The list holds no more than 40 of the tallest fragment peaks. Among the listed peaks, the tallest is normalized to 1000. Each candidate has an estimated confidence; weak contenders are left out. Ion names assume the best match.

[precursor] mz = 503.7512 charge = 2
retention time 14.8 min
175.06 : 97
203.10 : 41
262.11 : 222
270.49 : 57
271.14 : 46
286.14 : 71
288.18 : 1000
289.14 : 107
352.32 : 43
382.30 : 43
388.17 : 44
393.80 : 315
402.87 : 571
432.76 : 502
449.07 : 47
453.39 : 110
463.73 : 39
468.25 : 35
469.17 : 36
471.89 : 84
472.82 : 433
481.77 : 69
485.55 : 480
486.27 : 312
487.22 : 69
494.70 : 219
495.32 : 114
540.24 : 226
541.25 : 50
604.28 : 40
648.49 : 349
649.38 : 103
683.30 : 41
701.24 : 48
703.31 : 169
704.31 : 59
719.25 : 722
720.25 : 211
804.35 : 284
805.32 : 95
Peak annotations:
288.18	y2 +LR
540.24	y4 +HD
703.31	y5 +Y
352.32	y5^2+
804.35	y6 +T
402.87	y6^2+
453.39	y7^2+ +T
203.10	b2 +TT
604.28	b5 +TYH
719.25	b6 +D
271.14	y2-NH3
286.14	b3-H2O
449.07	b4-H2O
701.24	b6-H2O
175.06	y1 or a2
494.70	prec-H2O^2+
541.25	y4 M+1
704.31	y5 M+1
720.25	b6 M+1
805.32	y6 M+1
Ranking:
- TTTYHDLR: 0.99
Molecular formula: C43H67N13O15
Monoisotopic mass: 1005.4880 Da
Matched intensity: 55%
From protein: Msx2-interacting protein (Spen, Q62504)
Residues the ladder does not order: L7-R8

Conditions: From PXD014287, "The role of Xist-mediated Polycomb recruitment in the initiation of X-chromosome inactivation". Species: Mus musculus. Conditions of this sample: strain: male embryonic stem cells, Xist-TetOP; material: differentiating embryonic stem cells; treatment: doxycycline (Xist induction); dose: 1.5 µg/ml; time: day 3 of differentiation; medium: LIF withdrawal differentiation medium (DMEM, 10% FBS); extract: Xist ChIRP pull-down, SDS-PAGE separated. Digest: trypsin. Instrument used: LTQ Orbitrap Velos. Fragment masses are of low resolution, good to about 0.5 m/z.